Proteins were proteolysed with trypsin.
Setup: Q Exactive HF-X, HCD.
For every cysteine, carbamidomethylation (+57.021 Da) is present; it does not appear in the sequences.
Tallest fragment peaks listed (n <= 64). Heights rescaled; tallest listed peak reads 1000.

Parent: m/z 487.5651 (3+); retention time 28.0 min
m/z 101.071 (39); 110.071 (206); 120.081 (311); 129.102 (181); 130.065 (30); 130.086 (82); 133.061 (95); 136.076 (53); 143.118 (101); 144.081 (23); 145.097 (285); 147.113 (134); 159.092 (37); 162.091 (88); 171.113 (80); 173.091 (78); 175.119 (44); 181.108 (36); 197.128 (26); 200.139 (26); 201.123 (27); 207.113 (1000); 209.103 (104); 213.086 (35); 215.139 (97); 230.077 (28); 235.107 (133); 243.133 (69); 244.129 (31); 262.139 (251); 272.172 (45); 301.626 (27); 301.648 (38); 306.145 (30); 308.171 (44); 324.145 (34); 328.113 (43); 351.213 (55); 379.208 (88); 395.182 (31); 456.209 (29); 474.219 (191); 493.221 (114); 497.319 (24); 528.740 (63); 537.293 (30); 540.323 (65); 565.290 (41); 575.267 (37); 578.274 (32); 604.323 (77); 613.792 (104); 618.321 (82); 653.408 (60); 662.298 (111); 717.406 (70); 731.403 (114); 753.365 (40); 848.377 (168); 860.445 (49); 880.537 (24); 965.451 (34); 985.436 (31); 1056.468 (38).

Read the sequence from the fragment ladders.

The neutral mass calculated from the precursor m/z 487.5651 and charge 3+ is 1459.673 Da.

y ions in order from the C-terminus, measured from water plus a proton (19.018):
y1 147.113: +128.095 = K
y2 262.139: +115.026 = D
y4 474.219: +212.080 = a gap (could be D + P, in either order)
y5 575.267: +101.048 = T
y6 662.298: +87.031 = S
y7 848.377: +186.079 = W
y8 985.436: +137.059 = H
y9 1056.468: +71.032 = A
What is left from the last y ion to MH+: 404.21 = a gap of unknown composition

b ladder, read from the N-terminal end, beginning with a proton (1.007):
b2 235.107: +234.100 = a gap (could be A + Y, or F + S, or H + P, in either order)
b3 306.145: +71.038 = A

Given the precursor mass, the b ion at 306.145 and the y ion at 1056.468 break bonds that are 99.08 apart: V

From these steps alone: <gap 234.100>AVAHWST<gap 212.080>DK.

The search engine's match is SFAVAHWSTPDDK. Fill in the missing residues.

234.100 Da is SF, whose residues add up to 234.100.
212.080 Da is PD, whose residues add up to 212.080.
The whole peptide comes to 1459.673 Da, against 1459.673 measured.

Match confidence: 99%
Peak annotations: imm H at 110.071; imm F at 120.081; y1-H2O at 129.102; y1-NH3 at 130.086; int AV-CO at 143.118; y1 at 147.113; imm W at 159.092; int AV at 171.113; int AH-CO at 181.108; a2 at 207.113; int AH at 209.103; int PD at 213.086; b2 at 235.107; y2-H2O at 244.129; y2 at 262.139; b3 at 306.145; int VAH at 308.171; int HW at 324.145; int PDD at 328.113; int AVAH at 379.208; int AHW at 395.182; y4-H2O at 456.209; y4 at 474.219; y8++ at 493.221; y9++ at 528.740; y5 at 575.267; y10++ at 578.274; y11++ at 613.792; y6 at 662.298; y7 at 848.377; y8 at 985.436; y9 at 1056.468